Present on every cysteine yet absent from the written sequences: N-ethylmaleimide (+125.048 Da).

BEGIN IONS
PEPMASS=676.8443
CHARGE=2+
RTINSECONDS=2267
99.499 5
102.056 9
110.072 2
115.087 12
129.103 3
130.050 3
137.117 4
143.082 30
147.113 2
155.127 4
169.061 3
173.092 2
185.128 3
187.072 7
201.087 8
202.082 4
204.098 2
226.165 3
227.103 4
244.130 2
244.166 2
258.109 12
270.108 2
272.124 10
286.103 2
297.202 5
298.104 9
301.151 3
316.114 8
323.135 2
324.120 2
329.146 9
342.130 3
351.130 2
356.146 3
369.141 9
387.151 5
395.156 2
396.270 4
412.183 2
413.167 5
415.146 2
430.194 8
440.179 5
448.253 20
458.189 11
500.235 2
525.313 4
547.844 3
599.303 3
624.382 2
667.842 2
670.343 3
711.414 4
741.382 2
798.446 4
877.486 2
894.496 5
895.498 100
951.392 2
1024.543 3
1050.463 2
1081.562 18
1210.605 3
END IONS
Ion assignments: 102.056 = imm E, 115.087 = a2, 137.117 = y1-18, 143.082 = b2, 155.127 = y1, 169.061 = EG-18 internal, 173.092 = AE-28 internal, 187.072 = EG internal, 201.087 = AE internal, 226.165 = y2, 227.103 = EP internal, 244.130 = a3, 258.109 = AEG internal, 272.124 = b3, 297.202 = y3, 298.104 = EGE-18 internal, 301.151 = a4, 316.114 = EGE internal, 329.146 = b4, 387.151 = AEGE internal, 396.270 = y4, 413.167 = EGEP internal, 430.194 = a5, 440.179 = b5-18, 448.253 = y9^2, 458.189 = b5, 500.235 = PSSVE internal, 525.313 = y5, 599.303 = PSSVEV internal, 624.382 = y6, 667.842 = p-18^2, 711.414 = y7, 798.446 = y8, 877.486 = y9-18, 895.498 = y9, 1024.543 = y10, 1081.562 = y11, 1210.605 = y12
Peptide call: AAEGEPSSVEVAAK(+8)
Estimated probability: 99%
Mods: a heavy SILAC label on K14; Elemental formula: C50[13C]6H93N13[15N]2O23; Calculated monoisotopic mass: 1351.6711 Da; Error: +2.2 ppm; Share of listed intensity explained: 83%; Bond coverage: 12 of 13; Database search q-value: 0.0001; From protein: Hyrax (hyx, Q9VHI1); Protein's organism: Drosophila melanogaster; Measured neutral mass: 1351.674 Da; Order not shown by the fragments: none

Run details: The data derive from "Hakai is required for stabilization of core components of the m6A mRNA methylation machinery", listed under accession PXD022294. The specimen is from Drosophila melanogaster. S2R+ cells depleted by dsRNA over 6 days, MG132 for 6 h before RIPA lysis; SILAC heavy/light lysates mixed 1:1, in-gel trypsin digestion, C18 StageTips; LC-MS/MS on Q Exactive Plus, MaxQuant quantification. Recorded for this sample: strain: S2R+; material: cells; silac mix: Hakai knockdown (heavy) vs lacZ control knockdown (light), forward. For digestion, trypsin was used. Data were collected with HCD fragmentation on Q Exactive Plus.